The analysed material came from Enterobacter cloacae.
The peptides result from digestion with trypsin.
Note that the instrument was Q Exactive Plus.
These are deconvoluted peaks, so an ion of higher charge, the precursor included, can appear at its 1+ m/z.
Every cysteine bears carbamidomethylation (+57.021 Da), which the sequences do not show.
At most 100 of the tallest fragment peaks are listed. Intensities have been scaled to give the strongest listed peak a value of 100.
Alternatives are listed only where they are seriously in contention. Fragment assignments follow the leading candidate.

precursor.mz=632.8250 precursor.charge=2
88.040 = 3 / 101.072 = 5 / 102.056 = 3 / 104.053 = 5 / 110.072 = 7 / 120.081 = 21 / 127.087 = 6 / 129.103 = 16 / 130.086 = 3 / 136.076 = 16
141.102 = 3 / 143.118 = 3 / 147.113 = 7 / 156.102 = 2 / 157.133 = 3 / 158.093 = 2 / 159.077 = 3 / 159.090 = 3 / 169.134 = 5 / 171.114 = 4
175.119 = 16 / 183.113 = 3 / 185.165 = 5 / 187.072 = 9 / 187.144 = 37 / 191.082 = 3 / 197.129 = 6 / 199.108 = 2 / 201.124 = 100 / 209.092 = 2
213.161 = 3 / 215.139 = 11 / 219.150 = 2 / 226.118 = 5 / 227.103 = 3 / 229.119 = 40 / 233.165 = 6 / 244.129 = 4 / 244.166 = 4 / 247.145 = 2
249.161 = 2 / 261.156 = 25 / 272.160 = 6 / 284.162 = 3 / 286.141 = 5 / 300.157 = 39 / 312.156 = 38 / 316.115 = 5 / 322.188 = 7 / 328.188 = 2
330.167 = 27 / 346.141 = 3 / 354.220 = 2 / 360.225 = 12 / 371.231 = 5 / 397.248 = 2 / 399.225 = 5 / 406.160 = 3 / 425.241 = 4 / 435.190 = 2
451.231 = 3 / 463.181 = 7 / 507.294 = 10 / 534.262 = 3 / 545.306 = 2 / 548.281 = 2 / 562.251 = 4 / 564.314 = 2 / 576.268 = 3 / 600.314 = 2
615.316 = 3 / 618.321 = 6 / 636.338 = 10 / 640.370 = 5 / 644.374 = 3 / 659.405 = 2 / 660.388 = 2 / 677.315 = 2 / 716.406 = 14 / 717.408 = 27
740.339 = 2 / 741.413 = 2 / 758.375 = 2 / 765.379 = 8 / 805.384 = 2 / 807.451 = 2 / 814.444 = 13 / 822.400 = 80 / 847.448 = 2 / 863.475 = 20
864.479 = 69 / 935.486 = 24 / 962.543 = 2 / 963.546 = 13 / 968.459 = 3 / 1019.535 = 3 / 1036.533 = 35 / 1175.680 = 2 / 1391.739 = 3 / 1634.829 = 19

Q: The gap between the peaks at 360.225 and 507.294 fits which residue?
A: Subtraction gives 147.069, which matches the residue mass of phenylalanine (F) (147.068).

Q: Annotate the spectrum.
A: 147.113 y1 | 261.156 y2 | 360.225 y3 | 507.294 y4 | 636.338 y5 | 765.379 y6 | 822.400 y7 | 935.486 y8 | 1036.533 y9 | 229.119 b2 | 330.167 b3 | 129.103 y1-H2O | 130.086 y1-NH3 | 244.129 y2-NH3 | 618.321 y5-H2O | 312.156 b3-H2O | 425.241 b4-H2O | 88.040 a1 | 201.124 a2 | 143.118 int. LG-CO | 159.077 int. GE-CO | 171.114 int. LG | 187.072 int. GE | 187.144 int. IT-CO | 197.129 int. IT-H2O | 215.139 int. IT | 219.150 int. FV-CO | 247.145 int. FV | 272.160 int. TLG | 300.157 int. LGE | 316.115 int. GEE | 406.160 int. EEF | 463.181 int. GEEF | 102.056 immonium E | 120.081 immonium F

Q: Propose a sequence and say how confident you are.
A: DITLGEEFVNK
Match probability: 99%
Not ruled out: n/a